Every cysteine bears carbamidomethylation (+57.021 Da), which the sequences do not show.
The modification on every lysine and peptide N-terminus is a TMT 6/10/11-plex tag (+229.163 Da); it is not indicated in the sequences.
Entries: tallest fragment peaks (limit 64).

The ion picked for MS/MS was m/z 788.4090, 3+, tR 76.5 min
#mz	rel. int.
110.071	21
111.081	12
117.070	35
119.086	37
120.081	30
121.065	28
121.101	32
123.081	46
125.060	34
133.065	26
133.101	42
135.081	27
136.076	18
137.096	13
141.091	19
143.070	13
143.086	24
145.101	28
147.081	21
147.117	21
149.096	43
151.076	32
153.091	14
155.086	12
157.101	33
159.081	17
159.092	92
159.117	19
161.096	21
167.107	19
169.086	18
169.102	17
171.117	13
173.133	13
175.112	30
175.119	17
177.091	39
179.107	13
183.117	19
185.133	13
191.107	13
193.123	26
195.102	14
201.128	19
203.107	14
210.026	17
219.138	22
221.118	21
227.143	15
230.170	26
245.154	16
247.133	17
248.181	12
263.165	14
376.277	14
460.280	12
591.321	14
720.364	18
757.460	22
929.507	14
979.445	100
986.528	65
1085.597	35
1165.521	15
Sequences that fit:
* MVMESGDWLVGGDLQVLER (secure)
PTMs: only the fixed ones | Calculated monoisotopic mass: 2362.1864 Da | Explained intensity: 27% | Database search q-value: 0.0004 | Measured neutral mass: 2362.205 Da
Ion assignments:
175.12 y1
757.46 y6
929.51 y8
986.53 y9
1085.60 y10
460.28 b2
591.32 b3
720.36 b4
979.45 b7
1165.52 b8
159.09 imm. W
230.17 cleaved tag

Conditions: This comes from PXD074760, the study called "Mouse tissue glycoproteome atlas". Organism of origin: Mus musculus. The sample: strain: C57BL/6N; material: small intestine; extract: glycopeptide enriched (ZIC-HILIC); sex: 5 male and 5 female mice plus pooled reference in one TMT set. The proteins had been digested by trypsin. The spectra come from Orbitrap Exploris 240, and fragmentation was by HCD.